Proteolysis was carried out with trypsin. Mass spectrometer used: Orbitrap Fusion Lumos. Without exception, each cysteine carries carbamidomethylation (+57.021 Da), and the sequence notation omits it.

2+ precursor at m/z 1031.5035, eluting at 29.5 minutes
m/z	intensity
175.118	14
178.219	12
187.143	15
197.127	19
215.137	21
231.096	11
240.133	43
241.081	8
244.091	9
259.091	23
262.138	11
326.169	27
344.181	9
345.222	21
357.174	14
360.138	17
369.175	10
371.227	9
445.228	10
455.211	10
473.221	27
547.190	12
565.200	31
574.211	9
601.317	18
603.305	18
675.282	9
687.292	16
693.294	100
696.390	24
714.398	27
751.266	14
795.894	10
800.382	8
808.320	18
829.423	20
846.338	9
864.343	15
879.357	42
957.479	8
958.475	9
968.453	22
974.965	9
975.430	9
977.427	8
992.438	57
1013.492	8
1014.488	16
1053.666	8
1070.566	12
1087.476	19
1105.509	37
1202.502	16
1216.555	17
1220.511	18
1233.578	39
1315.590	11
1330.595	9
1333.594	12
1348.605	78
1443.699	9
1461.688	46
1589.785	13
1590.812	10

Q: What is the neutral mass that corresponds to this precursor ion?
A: The expression (m/z − 1.00728) × 2 evaluates to 2060.992 Da.

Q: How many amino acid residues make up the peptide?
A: 17 residues in total.

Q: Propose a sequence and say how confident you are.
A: LTEEKIDQIIADCRDDK (confidence 0.99)

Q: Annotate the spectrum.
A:
187.143,a2
197.127,b2-H2O
215.137,b2
231.096,int TE
241.081,int EE-H2O
244.091,int DQ
259.091,int EE
262.138,y2
326.169,b3-H2O
344.181,b3
357.174,int IDQ
360.138,y3-NH3
371.227,int EKI
445.228,a4
455.211,b4-H2O
473.221,b4
547.190,int DCRD
601.317,b5
675.282,y5-H2O
693.294,y5
696.390,b6-H2O
714.398,b6
808.320,y6
829.423,b7
879.357,y7
957.479,b8
958.475,b8 isotope
974.965,y16 2+
992.438,y8
1070.566,b9
1216.555,y10-NH3
1233.578,y10
1330.595,y11-H2O
1348.605,y11
1461.688,y12
1589.785,y13

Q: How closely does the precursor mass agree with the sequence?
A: The theoretical m/z is 1031.5097, which gives an error of -6.0 ppm.

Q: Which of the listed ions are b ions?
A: b2, b3, b4, b5, b6, b7, b8 and b9.

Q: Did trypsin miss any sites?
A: 2 missed, following K5 and R14.